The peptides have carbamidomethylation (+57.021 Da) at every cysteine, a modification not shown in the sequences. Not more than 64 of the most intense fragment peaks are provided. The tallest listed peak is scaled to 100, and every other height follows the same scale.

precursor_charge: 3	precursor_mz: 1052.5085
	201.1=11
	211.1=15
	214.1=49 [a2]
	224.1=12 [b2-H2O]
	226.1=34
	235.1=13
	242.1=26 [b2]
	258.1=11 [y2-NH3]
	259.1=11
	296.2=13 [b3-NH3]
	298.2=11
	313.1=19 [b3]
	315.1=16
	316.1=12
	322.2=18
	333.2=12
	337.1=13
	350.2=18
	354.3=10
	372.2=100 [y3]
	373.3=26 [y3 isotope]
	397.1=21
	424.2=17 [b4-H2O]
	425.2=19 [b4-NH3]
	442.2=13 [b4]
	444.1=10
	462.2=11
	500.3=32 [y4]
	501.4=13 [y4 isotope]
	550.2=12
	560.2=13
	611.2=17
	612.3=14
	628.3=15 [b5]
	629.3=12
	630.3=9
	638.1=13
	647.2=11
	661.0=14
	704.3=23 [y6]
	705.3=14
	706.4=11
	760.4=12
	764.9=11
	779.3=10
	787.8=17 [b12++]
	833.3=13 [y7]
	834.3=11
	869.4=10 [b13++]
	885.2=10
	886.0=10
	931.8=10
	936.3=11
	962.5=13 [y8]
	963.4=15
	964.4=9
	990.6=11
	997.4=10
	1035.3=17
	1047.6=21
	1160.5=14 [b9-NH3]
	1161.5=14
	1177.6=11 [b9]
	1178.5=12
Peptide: QLAEWKEEYPLWYVDNEEEGFKPQK
Assignment confidence: secure
Elemental formula: C147H207N33O45
Calculated mass: 3154.4924 Da
Precursor error: +3.6 ppm
Bonds covered: 12 of 24
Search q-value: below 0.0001
Protein: Acetolactate synthase large subunit (ilvB, P37251)
Measured neutral mass: 3154.504 Da

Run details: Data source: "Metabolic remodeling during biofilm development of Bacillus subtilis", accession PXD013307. In terms of species, the sample is from Bacillus subtilis subsp. subtilis NCIB 3610 = ATCC 6051 = DSM 10. Recorded for this sample: strain: NCIB 3610; material: pellicle biofilm cells; time: 28 h. The digest was prepared with trypsin. Fragmentation technique: HCD. Fragment tolerance: 0.5 m/z.